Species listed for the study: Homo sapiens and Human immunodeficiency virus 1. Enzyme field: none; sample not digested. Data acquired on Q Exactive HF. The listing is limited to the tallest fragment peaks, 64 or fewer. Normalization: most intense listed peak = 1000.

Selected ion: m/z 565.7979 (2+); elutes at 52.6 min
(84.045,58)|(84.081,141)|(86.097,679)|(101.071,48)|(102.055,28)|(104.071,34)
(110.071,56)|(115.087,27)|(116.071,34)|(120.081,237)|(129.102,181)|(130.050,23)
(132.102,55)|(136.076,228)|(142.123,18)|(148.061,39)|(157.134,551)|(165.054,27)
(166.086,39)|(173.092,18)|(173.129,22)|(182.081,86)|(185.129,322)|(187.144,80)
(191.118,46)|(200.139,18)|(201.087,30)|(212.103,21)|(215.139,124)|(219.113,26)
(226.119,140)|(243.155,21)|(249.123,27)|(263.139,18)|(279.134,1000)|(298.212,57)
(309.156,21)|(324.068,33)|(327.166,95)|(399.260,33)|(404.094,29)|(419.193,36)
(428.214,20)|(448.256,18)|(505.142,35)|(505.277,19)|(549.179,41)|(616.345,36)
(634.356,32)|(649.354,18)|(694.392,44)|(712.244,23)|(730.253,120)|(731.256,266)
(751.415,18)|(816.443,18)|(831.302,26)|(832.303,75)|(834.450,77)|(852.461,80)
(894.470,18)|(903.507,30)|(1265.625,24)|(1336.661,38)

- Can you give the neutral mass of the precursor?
  The expression (m/z − 1.00728) × 2 evaluates to 1129.581 Da.

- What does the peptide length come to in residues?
  Length: 10 residues.

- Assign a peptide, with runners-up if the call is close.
  FAKTFVGTPY
Assignment confidence: almost certain

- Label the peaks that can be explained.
  84.081 immonium K-NH3
120.081 immonium F
136.076 immonium Y
182.081 y1
191.118 a2
219.113 b2
279.134 y2
419.193 y4-H2O
448.256 b4
694.392 b6
751.415 b7
834.450 b8-H2O
852.461 b8
894.470 y8-H2O